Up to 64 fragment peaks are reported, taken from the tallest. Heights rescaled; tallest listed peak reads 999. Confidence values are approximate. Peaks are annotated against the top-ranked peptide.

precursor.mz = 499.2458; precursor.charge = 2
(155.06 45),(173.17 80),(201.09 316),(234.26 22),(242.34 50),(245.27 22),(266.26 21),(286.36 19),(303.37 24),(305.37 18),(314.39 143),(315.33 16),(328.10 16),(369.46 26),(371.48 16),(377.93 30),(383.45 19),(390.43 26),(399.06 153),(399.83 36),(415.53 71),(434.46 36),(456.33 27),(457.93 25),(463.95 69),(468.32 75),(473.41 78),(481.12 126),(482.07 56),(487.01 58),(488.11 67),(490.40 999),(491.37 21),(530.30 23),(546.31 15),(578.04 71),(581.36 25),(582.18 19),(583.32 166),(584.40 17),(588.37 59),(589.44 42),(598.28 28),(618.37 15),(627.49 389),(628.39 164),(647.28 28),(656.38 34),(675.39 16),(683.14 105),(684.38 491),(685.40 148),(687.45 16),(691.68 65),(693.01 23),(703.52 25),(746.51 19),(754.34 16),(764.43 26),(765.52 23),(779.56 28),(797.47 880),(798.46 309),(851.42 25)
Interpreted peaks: 173.17 = a2+ | 201.09 = b2+ | 234.26 = y2+ | 314.39 = b3+ | 399.06 = y7++ | 468.32 = y4+ | 490.40 = precursor-H2O++ | 530.30 = b5+ | 583.32 = y5+ | 584.40 = y5+ iso1 | 675.39 = b6-H2O+ | 684.38 = y6+ | 685.40 = y6+ iso1 | 764.43 = b7+ | 797.47 = y7+ | 798.46 = y7+ iso1 | 851.42 = b8+
First choice: AELTDYASK
Confidence: near certain
Calculated mass: 996.4764 Da
Error: +0.7 ppm
Backbone bonds with an ion: 6 of 8
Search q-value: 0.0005
Observed mass: 996.477 Da
Order not fixed by the main ion series: A1-E2, Y6-A7

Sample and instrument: The study's record names Bathymodiolus thermophilus and Bathymodiolus azoricus. The sample: material: gill tissue. Proteolysis was carried out with trypsin. Fragments were measured at unit resolution, so match them within 0.5 m/z.